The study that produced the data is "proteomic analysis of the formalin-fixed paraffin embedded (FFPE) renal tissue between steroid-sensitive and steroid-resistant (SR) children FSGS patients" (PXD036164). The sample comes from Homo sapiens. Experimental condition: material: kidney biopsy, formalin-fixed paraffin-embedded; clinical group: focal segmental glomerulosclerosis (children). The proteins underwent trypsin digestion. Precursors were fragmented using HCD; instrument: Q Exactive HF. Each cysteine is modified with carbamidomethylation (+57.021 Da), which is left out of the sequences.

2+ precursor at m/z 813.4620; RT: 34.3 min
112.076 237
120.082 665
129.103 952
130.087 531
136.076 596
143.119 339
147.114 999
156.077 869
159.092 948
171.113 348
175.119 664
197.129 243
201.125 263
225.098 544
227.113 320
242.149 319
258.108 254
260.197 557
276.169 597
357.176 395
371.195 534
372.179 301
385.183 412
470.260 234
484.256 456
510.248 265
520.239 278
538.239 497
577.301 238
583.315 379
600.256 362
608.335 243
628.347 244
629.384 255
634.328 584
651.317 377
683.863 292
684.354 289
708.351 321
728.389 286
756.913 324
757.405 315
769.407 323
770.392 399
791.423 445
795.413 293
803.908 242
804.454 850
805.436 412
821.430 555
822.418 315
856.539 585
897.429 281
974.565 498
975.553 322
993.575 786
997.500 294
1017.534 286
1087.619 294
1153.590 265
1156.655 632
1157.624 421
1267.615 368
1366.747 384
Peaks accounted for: 129.103 -> y1-H2O | 130.087 -> y1-NH3 | 136.076 -> immonium Y | 143.119 -> a2 | 147.114 -> y1 | 171.113 -> b2 | 242.149 -> b3 | 258.108 -> internal GAE | 260.197 -> y2 | 357.176 -> internal GAEV | 371.195 -> b4 | 470.260 -> b5 | 577.301 -> b10++ | 634.328 -> b11++ | 683.863 -> b12++ | 728.389 -> y12++ | 756.913 -> y13++ | 770.392 -> b7 | 804.454 -> p-H2O++ | 856.539 -> y7 | 993.575 -> y8 | 997.500 -> b9 | 1153.590 -> b10 | 1156.655 -> y9 | 1366.747 -> y11-H2O
Sequence: IGAEVYHNLK(+27.99)NVIK (prob. 0.90)
Elemental formula: C74H120N20O21 | Theoretical neutral mass: 1624.8937 Da | Explained intensity: 44% | Cleavages seen: 12 of 13 | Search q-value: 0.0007 | From protein: Alpha-enolase (ENO1, P06733) | Residues: 184-197